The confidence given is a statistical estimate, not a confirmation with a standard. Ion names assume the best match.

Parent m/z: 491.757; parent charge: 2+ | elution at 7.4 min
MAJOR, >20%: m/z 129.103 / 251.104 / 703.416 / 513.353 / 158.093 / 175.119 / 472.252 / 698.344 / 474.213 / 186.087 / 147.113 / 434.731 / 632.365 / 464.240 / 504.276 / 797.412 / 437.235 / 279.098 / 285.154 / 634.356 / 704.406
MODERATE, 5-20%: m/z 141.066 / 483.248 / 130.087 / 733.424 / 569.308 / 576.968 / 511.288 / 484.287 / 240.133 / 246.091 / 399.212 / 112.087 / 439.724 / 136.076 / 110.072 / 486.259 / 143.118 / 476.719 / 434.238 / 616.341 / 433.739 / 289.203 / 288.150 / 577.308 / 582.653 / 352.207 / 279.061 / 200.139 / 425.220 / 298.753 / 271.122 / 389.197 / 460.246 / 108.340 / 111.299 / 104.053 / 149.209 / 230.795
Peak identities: y1 +K = 147.113, y4 +KM[+15.9949]F = 569.308, y5 +E = 698.344, y6 +V = 797.412, y6^2+ = 399.212, y7^2+ +A = 434.731, b2 +NA = 186.087, b3 +V = 285.154, y1-H2O = 129.103, y1-NH3 = 130.087, y5-CH4SO = 634.356, y6-CH4SO = 733.424, a2 = 158.093, precursor-NH3^2+ = 483.248, immonium M = 104.053
Peptide call: NAVEKM[+15.9949]FK
Certainty: near certain, 98%
Share of listed intensity explained: 35% | From protein: Large ribosomal subunit protein uL23 (rplW, A0A8S0VVV5) | Position in protein: 41-48 | Precursor neutral mass: 981.499 Da | Stretches of unproven order: K5-F7

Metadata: The analysed material came from Acididesulfobacillus acetoxydans. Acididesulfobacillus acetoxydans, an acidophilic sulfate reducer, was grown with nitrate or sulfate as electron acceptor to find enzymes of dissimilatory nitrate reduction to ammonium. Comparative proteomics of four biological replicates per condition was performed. The proteins underwent trypsin digestion. Fragmentation: HCD; instrument: Orbitrap Exploris 480.